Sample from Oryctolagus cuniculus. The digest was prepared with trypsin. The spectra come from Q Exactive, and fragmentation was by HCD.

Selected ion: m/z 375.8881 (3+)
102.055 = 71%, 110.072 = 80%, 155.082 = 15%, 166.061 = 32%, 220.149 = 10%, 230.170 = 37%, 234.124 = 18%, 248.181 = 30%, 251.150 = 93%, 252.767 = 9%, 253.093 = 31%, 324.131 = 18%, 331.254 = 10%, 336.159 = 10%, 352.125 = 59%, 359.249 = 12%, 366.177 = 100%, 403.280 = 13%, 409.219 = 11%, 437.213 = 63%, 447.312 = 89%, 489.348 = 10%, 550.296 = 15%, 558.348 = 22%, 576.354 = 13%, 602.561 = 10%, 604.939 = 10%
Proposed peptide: LHDALEAK[+229.1629] (0.99)
Mods: a TMT 6/10/11-plex tag on K8
Formula: C47[13C]4H85N12[15N]O15
Theoretical neutral mass: 1124.6393 Da
Precursor mass error: +2.8 ppm
Bonds covered: 5 of 7
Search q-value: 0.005
Fragment matches: imm E (102.055), imm H (110.072), whole tag (230.170), b2 (251.150), int HD (253.093), int HDA (324.131), y1-NH3 (359.249), b3 (366.177), a4 (409.219), b4 (437.213), y2 (447.312), b5 (550.296), y3-H2O (558.348), y3 (576.354)